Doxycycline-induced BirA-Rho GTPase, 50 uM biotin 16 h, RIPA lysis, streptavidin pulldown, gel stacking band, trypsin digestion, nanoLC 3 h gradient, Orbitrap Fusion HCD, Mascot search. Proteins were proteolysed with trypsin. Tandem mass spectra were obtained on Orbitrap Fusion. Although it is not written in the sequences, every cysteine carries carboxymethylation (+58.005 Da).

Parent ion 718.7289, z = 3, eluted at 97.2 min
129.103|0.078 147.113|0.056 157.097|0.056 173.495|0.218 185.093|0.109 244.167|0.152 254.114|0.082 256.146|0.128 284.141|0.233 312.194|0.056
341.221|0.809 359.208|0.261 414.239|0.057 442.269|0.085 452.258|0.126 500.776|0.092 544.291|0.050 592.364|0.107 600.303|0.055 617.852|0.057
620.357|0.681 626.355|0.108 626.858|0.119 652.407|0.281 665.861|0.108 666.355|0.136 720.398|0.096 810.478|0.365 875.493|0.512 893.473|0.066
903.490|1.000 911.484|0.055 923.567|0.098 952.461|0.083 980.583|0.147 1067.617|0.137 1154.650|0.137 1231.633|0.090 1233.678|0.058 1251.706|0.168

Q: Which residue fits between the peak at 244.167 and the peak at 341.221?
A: Gap of 97.054 observed, consistent with residue mass 97.053 for proline (P).

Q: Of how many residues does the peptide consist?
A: Length: 21 residues.

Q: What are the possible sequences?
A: RPPTPAPWPSSGLGTPLTPPK (confidence 99%)

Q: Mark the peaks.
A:
* 129.10 = y1-H2O+
* 147.11 = y1+
* 157.10 = int(PS-CO)
* 185.09 = int(PS)
* 244.17 = y2+
* 256.15 = int(PW-CO)
* 284.14 = int(PW)
* 312.19 = int(TPL)
* 341.22 = y3+
* 359.21 = b7++
* 442.27 = y4+
* 500.78 = b9++
* 544.29 = b10++
* 592.36 = a6+
* 620.36 = b6+
* 626.36 = y13++
* 626.86 = y13++ isotope
* 652.41 = y6+
* 810.48 = y8+
* 875.49 = a8+
* 903.49 = b8+
* 923.57 = y9+
* 980.58 = y10+
* 1067.62 = y11+
* 1154.65 = y12+
* 1231.63 = b12+
* 1251.71 = y13+

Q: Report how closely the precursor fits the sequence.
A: Expected m/z 718.7284; deviation +0.7 ppm.

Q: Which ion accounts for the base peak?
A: The peak at m/z 903.490 belongs to b8+, i.e. the first 8 residues (RPPTPAPW), charge 1+.

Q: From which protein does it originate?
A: SH3KBP1-binding protein 1 (SHKBP1, Q8TBC3), residues 679 to 699.